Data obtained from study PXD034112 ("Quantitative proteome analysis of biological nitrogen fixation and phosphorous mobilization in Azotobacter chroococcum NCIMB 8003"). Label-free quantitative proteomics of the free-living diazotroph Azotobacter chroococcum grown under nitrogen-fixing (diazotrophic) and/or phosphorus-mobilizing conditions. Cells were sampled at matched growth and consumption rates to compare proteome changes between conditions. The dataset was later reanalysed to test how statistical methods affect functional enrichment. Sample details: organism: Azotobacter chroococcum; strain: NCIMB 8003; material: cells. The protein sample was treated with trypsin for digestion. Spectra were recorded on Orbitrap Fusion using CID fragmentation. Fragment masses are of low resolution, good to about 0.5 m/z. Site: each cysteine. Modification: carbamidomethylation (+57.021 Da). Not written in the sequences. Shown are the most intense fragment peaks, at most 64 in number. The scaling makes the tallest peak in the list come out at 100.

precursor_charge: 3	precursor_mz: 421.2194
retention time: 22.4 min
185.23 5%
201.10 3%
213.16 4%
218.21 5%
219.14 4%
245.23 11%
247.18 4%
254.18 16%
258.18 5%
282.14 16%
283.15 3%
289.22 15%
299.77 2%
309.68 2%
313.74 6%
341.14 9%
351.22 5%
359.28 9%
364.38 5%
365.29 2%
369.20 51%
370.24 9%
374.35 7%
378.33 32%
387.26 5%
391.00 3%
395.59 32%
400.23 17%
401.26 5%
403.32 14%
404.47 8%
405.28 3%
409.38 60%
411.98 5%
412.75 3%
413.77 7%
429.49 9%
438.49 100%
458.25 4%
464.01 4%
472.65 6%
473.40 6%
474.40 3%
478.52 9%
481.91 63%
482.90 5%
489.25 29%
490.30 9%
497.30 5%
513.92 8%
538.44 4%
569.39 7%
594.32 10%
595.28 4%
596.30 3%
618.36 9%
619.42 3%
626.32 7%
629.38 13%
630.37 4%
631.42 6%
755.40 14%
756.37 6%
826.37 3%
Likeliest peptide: EGISKEEAEAAK
Chance of being right: 99%
Lower-ranked matches: none close
Formula: C52H88N14O22 | Calculated monoisotopic mass: 1260.6198 Da | Error: +13.1 ppm | Bond coverage: 8 of 11 | Measured neutral mass: 1260.636 Da | Residues the ladder does not order: E1-G2, A8-E9, A11-K12
Identified fragments: 218.21 y2; 289.22 y3; 489.25 y5; 245.23 y5^2; 618.36 y6; 309.68 y6^2; 374.35 y7^2; 438.49 y8^2; 481.91 y9^2; 538.44 y10^2; 400.23 y4-H2O; 429.49 y8-H2O^2; 282.14 b3-H2O; 369.20 b4-H2O; 497.30 b5-H2O; 755.40 b7-H2O; 478.52 b9-H2O^2; 359.28 y10^3 or a4; 378.33 y11^3 or b7-H2O^2; 370.24 b4-H2O iso1; 490.30 y5 iso1; 619.42 y6 iso1; 756.37 b7-H2O iso1